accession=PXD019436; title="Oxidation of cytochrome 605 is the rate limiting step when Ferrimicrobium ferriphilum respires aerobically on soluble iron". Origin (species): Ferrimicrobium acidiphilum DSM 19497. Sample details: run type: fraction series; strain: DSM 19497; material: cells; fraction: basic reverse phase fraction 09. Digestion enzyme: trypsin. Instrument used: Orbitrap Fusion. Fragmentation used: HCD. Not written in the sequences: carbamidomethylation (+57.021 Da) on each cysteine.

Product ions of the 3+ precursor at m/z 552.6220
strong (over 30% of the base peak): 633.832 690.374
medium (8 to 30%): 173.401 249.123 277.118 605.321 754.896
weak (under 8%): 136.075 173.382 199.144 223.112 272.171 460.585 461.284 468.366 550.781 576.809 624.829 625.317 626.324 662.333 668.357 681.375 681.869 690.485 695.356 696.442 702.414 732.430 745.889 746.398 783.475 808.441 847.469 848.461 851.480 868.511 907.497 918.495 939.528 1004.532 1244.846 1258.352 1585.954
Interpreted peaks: a2+ at 249.123, b2+ at 277.118, y14+++ at 460.585, y4+ at 461.284, y11++ at 576.809, y12++ at 605.321, y13-H2O++ at 624.829, y13-NH3++ at 625.317, y13++ at 633.832, y14-H2O++ at 681.375, y14++ at 690.374, y7+ at 732.430, y15-H2O++ at 745.889, y15-H2O++ 13C at 746.398, y15++ at 754.896, y8+ at 847.469, y9+ at 918.495
ID: FEIGGPHADTGLTGRK - 99%
Calculated monoisotopic mass: 1654.8427 Da
Explained intensity: 74%
Cleavages seen: 9 of 15
Organism: Ferrimicrobium acidiphilum
Precursor neutral mass: 1654.844 Da
Residues the ladder does not order: P6-H7, T10-L12, T13-K16